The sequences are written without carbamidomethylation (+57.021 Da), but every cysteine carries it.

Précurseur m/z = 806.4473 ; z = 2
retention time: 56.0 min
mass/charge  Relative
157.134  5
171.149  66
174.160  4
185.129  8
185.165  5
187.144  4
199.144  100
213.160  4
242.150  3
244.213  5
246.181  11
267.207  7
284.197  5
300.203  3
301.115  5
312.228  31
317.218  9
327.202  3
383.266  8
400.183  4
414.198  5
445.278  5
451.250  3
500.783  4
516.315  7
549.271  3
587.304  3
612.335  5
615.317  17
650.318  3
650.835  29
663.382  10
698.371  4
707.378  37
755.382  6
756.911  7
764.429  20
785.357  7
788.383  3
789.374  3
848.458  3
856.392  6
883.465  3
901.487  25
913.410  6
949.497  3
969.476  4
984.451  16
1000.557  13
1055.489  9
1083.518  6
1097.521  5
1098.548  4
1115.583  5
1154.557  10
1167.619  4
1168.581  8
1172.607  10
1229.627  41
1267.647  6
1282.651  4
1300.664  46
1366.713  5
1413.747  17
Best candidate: VVIAGGDVHTFAQAVK [0.99]
PTMs: none; Molecular formula: C73H118N20O21; Monoisotopic mass: 1610.8780 Da; Intensity explained: 80%; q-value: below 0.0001; Organism: Entamoeba histolytica; Neutral mass: 1610.880 Da
Peak identities:
ion	m/z
b2	199.144
a2	171.149
y13	1300.664
y12	1229.627
y14++	707.378
b3	312.228
y13++	650.835
y8	901.487
y7	764.429
y14	1413.747
y12++	615.317
y9	1000.557
y2	246.181
y6	663.382
y11	1172.607
y3	317.218
b4	383.266
internal IA	185.129
y5	516.315
y15++	756.911
b7	612.335
internal IA-CO	157.134
internal VI-CO	185.165
internal AGGD	301.115
internal VIA	284.197
b14	1366.713
y10	1115.583
y4	445.278
y14-H2O++	698.371
y13-H2O	1282.651
internal VI	213.160
b12	1167.619
y9++	500.783
y10-NH3	1098.548
y8++	451.250
internal IAG	242.150
b9	848.458

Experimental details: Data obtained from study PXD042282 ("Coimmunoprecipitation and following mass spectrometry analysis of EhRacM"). Derived from Entamoeba histolytica HM-1:IMSS. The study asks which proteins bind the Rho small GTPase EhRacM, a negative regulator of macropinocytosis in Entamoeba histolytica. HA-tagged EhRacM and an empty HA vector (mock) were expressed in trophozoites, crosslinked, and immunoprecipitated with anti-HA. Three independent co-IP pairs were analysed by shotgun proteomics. The sample: strain: HM-1:IMSS; material: trophozoites; genotype: HA-EhRacM overexpression; treatment: DSP crosslinking; medium: BIS medium; extract: anti-HA co-immunoprecipitation eluate. Enzyme used for proteolysis: trypsin. The spectra were recorded on Orbitrap Fusion Lumos.